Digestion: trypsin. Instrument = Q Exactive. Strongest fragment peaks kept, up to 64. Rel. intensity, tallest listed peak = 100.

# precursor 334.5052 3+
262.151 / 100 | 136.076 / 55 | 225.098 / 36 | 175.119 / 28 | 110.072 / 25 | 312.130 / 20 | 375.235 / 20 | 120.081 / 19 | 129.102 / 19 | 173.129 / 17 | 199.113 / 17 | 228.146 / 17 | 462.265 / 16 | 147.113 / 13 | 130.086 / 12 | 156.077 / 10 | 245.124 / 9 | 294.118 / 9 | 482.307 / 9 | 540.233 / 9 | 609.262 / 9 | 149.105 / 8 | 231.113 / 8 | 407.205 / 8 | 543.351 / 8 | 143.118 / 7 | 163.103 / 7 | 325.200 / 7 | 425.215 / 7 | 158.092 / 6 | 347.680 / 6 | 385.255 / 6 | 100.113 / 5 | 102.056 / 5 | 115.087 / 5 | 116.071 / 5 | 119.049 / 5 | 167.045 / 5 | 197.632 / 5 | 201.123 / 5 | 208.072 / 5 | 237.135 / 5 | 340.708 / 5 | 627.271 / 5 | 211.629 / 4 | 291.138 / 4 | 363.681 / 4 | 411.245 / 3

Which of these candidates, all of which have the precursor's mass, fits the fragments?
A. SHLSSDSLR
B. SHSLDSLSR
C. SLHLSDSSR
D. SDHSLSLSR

(B)

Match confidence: very strong, 99%
Peak labels: immonium H at 110.072; y1-NH3 at 158.092; internal SL-CO at 173.129; y1 at 175.119; internal SL at 201.123; b2 at 225.098; y2-NH3 at 245.124; y2 at 262.151; b3-H2O at 294.118; b3 at 312.130; y3 at 375.235; b4-H2O at 407.205; b4 at 425.215; y4 at 462.265; b6-H2O at 609.262; b6 at 627.271